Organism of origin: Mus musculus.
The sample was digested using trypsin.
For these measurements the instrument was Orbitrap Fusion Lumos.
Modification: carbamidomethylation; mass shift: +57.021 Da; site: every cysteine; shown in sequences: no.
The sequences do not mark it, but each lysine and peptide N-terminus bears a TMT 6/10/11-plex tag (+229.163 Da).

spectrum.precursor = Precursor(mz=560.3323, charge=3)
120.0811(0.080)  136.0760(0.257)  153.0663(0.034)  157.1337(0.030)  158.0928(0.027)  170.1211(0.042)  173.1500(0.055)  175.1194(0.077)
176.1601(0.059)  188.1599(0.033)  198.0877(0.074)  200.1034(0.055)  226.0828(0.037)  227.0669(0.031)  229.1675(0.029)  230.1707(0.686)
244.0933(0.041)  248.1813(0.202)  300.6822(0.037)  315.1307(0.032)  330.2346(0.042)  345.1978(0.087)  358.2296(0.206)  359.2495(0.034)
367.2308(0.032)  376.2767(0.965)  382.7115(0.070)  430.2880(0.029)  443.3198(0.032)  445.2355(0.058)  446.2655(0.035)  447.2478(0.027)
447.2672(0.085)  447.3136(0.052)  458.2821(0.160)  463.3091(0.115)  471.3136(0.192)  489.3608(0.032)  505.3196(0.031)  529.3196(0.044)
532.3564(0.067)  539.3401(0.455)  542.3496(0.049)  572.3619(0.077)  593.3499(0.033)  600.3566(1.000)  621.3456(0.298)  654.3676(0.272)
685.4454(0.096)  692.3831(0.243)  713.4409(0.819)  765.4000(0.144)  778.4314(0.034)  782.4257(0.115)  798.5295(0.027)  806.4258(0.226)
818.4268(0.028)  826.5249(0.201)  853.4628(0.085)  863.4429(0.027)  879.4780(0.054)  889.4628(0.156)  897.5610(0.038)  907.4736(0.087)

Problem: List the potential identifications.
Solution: QLELLAQDYK
Match confidence: 99%

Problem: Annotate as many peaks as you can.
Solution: 136.08 = Y immonium; 200.10 = internal AQ; 230.17 = whole tag; 244.09 = internal QD; 315.13 = internal AQD; 330.23 = a1; 358.23 = b1; 359.25 = y1-NH3; 376.28 = y1; 382.71 = y4-H2O 2+; 443.32 = a2; 471.31 = b2; 539.34 = y2; 572.36 = a3; 600.36 = b3; 654.37 = y3; 685.45 = a4; 713.44 = b4; 765.40 = y4-NH3; 782.43 = y4; 798.53 = a5; 826.52 = b5; 853.46 = y5; 897.56 = b6

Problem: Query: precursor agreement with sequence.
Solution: The deviation from the calculated m/z of 560.3308 is +2.6 ppm.